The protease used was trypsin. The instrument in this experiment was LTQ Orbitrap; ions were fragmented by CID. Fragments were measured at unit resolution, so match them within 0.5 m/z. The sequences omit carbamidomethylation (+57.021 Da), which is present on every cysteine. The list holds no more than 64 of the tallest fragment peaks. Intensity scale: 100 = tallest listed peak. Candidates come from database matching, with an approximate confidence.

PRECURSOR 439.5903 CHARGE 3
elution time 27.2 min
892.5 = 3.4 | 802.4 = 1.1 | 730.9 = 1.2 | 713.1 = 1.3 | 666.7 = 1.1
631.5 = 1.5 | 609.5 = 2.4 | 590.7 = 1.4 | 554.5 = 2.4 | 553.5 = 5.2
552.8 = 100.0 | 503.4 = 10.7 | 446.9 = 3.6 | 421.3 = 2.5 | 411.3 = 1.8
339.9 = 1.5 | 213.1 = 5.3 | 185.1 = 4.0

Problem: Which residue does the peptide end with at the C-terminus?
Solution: Residue: arginine (R).

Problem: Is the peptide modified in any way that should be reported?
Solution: No modifications to list.

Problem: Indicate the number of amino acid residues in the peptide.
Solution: 11 residues in total.

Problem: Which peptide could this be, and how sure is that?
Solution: VIVLPESFEKR
Posterior probability: 99%
Alternative assignments: none

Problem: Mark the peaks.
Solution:
y_7	892.5
y_7²⁺	446.9
y_8²⁺	503.4
y_9²⁺	552.8
y_10²⁺	609.5
b_2	213.1
a_2	185.1